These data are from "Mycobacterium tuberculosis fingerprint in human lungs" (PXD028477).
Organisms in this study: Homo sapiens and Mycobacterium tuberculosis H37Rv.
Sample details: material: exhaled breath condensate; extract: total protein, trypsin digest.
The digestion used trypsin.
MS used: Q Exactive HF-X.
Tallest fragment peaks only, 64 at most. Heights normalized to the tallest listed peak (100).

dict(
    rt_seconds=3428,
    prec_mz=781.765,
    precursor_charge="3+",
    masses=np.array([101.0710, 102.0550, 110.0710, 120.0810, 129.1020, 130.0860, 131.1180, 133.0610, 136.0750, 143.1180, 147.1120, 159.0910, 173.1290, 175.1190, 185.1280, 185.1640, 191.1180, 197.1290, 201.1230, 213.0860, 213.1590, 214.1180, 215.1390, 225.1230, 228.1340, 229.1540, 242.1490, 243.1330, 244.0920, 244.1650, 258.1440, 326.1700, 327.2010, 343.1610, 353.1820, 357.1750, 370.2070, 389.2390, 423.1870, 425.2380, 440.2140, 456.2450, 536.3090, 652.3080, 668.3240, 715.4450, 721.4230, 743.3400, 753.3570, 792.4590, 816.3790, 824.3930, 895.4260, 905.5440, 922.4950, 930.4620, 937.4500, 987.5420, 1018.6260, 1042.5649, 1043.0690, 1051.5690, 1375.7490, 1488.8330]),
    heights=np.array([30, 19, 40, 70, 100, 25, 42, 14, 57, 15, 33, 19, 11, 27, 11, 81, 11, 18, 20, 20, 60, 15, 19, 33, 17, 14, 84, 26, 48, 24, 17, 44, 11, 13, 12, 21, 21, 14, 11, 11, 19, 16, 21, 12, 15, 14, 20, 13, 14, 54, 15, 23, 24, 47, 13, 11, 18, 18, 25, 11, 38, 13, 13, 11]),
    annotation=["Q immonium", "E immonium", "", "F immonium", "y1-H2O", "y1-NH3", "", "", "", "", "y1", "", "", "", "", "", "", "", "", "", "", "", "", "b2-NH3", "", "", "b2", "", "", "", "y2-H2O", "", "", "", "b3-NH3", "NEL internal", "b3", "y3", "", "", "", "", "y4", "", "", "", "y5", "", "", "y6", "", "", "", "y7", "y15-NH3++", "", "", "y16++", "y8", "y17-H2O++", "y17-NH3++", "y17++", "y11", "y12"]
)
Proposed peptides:
1. LQQLEDKLNNELLAK(+57.02)FLEK | 0.90
Modifications: carbamidomethylation on K15
Matched intensity: 46%
Measured neutral mass: 2342.273 Da
Order taken from the database: L1-Q2, L4-K7, N9-E11, L17-E18